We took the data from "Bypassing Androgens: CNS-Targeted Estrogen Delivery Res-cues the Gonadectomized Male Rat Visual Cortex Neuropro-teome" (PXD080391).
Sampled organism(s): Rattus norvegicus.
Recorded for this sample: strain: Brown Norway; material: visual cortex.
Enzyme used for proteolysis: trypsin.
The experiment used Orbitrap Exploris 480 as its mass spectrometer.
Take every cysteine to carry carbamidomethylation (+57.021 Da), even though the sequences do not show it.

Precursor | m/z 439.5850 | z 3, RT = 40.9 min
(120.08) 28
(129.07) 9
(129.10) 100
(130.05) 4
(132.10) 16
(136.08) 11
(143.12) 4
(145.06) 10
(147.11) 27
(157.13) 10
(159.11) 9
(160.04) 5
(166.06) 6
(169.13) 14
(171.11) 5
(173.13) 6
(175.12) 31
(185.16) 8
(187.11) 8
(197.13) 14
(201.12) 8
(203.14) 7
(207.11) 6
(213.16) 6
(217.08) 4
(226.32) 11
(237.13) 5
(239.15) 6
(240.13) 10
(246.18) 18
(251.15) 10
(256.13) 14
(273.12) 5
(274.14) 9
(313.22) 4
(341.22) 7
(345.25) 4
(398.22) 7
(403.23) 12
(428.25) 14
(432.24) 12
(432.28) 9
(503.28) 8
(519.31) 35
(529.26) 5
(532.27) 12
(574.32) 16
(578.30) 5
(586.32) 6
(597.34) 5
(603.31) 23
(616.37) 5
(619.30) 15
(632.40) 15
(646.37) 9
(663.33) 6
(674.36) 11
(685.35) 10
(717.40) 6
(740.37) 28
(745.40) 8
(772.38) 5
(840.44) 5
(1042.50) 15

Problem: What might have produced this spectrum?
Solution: KLADEQLSSVVK [99%]

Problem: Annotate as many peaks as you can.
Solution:
147.11	y1+
246.18	y2+
345.25	y3+
173.13	y3++
432.28	y4+
519.31	y5+
632.40	y6+
313.22	b3+
428.25	b4+
685.35	b6+
129.10	y1-H2O+
Probably mixed in: GASKEILSEVER, 3+, precursor 439.91. Ions: b2+ 129.07, y1+ 175.12, y3+ 403.23, y4+ 532.27, b6+ 586.32, y5+ 619.30